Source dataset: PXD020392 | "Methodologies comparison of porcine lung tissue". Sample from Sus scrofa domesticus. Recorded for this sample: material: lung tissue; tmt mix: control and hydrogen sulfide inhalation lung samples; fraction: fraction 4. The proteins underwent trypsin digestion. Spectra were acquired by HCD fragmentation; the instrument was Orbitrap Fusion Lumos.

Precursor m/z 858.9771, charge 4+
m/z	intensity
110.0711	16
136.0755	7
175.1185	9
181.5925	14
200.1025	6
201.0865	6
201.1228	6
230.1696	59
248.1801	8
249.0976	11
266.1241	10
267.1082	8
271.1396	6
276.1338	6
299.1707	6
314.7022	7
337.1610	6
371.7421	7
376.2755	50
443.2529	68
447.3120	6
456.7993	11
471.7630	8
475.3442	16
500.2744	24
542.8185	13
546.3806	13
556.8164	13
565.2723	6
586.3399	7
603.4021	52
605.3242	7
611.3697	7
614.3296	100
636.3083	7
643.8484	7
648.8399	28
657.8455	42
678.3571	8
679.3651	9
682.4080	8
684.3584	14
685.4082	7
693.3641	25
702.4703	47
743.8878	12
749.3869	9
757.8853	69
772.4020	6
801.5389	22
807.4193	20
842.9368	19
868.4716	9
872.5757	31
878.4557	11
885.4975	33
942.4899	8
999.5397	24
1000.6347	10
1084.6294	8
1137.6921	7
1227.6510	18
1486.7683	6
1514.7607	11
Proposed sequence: [+229.1629]-RLEAADGGLDSAEVAAQLGLEHQAVVGAVK[+229.1629]
Match confidence: confident
Not ruled out: -
Modifications: a TMT 6/10/11-plex tag on the N-terminus and a TMT 6/10/11-plex tag on K30 | Elemental formula: C143[13C]8H252N40[15N]2O48 | Calculated mass: 3431.8778 Da | Backbone bonds with an ion: 22 of 29 | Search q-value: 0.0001 | Order taken from the database: R1-E3, A4-D6, L18-E21
Ions assigned:
| m/z | ion |
|---|---|
| 110.07 | imm(H) |
| 200.10 | AQ internal |
| 201.09 | EA internal |
| 230.17 | tag ion |
| 249.10 | EH-H2O internal |
| 266.12 | HQ internal |
| 267.11 | EH internal |
| 271.14 | AAQ internal |
| 299.17 | QLG internal |
| 314.70 | b3²⁺ |
| 337.16 | HQA internal |
| 376.28 | y1 |
| 443.25 | b6²⁺ |
| 471.76 | b7²⁺ |
| 475.34 | y2 |
| 500.27 | b8²⁺ |
| 546.38 | y3 |
| 556.82 | b9²⁺ |
| 603.40 | y4 |
| 605.32 | b10-H2O²⁺ |
| 611.37 | b3-NH3 |
| 614.33 | b10²⁺ |
| 648.84 | b11-H2O²⁺ |
| 657.85 | b11²⁺ |
| 682.41 | b4-NH3 |
| 684.36 | b12-H2O²⁺ |
| 693.36 | b12²⁺ |
| 702.47 | y5 |
| 757.89 | b13²⁺ |
| 801.54 | y6 |
| 807.42 | b14²⁺ |
| 842.94 | b15²⁺ |
| 868.47 | b6-NH3 |
| 872.58 | y7 |
| 878.46 | b16²⁺ |
| 885.50 | b6 |
| 942.49 | b17²⁺ |
| 999.54 | b8 |
| 1000.63 | y8 |
| 1137.69 | y9 |
| 1227.65 | b10 |
| 1486.77 | a13 |
| 1514.76 | b13 |